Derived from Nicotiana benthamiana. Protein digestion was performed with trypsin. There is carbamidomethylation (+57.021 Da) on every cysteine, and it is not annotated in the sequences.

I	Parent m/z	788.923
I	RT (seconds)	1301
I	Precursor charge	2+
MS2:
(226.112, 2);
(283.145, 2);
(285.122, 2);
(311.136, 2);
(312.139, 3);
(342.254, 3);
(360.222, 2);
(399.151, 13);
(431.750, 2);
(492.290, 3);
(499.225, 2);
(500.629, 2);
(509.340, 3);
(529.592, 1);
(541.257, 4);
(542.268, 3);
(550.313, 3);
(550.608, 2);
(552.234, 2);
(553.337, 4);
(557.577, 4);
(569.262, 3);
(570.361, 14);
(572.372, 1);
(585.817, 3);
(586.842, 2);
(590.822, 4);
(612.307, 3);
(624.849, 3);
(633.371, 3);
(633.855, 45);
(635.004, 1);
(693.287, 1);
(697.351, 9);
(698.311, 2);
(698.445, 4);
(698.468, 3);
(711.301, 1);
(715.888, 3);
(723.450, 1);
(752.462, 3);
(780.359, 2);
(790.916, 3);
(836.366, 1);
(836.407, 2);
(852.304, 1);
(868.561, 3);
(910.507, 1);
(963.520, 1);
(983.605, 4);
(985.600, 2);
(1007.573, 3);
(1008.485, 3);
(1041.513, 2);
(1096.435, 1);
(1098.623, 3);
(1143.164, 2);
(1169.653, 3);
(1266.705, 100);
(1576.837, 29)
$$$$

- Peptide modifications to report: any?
  No reportable modification.

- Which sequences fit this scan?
  FYPADDVAKPLVNK (confidence 99%)

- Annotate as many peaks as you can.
  a2 283.145
b2 311.136
y3 360.222
int. PADD 399.151
y9²⁺ 492.290
y5-NH3 553.337
y5 570.361
y12-H2O²⁺ 624.849
y12²⁺ 633.855
y6 698.445
y7-NH3 752.462
y8 868.561
y9 983.605
y10 1098.623
y11 1169.653
y12 1266.705
prec 1576.837

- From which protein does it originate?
  60S ribosomal protein L6-like isoform X1 (LOC104222608, A0A1U7WD54, Nicotiana sylvestris), residues 60 to 73 (other genes whose proteins hold it: 4).

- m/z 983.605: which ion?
  mz=983.605; ion=y9; description=the last 9 residues (DVAKPLVNK), charge 1+